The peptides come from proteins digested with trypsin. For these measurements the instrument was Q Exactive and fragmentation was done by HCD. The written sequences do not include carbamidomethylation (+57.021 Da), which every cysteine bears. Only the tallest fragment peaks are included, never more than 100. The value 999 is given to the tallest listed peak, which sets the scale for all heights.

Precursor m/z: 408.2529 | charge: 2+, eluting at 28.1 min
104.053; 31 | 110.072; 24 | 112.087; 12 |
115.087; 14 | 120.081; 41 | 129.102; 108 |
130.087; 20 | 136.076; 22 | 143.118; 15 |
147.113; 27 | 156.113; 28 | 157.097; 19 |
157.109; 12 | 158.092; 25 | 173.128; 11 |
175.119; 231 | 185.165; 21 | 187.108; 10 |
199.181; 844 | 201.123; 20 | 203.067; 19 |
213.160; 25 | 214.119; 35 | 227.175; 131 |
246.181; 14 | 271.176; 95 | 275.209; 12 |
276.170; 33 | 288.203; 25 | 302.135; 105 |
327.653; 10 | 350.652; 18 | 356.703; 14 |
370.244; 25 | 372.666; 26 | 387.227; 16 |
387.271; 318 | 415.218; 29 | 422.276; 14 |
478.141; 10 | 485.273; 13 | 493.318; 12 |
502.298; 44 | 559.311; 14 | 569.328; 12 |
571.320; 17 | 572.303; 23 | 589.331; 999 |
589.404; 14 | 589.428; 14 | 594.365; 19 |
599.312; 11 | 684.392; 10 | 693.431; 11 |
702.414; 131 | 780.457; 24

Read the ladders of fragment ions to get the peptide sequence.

The precursor ion at m/z 408.2529 carries charge 2+, so its neutral mass is 814.491 Da.

Take water plus a proton (19.018) as the start and read the y series from the C-terminus:
y1 175.119: +156.101 = R
y2 288.203: +113.084 = L/I
y3 387.271: +99.068 = V
y4 502.298: +115.027 = D
y5 589.331: +87.033 = S
y6 702.414: +113.083 = L/I
Last y -> MH+ (whole peptide): 113.08 = L/I

We match the spectrum to LISDVIR, calculated mass 814.491 Da. These steps cannot tell L from I.

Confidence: 0.99
Fragment assignments: immonium R-NH3 = 112.087, y1-H2O = 157.109, y1-NH3 = 158.092, IS-CO internal = 173.128, y1 = 175.119, VI-CO internal = 185.165, a2 = 199.181, IS internal = 201.123, SD internal = 203.067, VI internal = 213.160, b2 = 227.175, y2-NH3 = 271.176, y2 = 288.203, SDV internal = 302.135, y3-NH3 = 370.244, y3 = 387.271, ISDV internal = 415.218, y4-NH3 = 485.273, y4 = 502.298, y5-H2O = 571.320, y5-NH3 = 572.303, y5 = 589.331, y6 = 702.414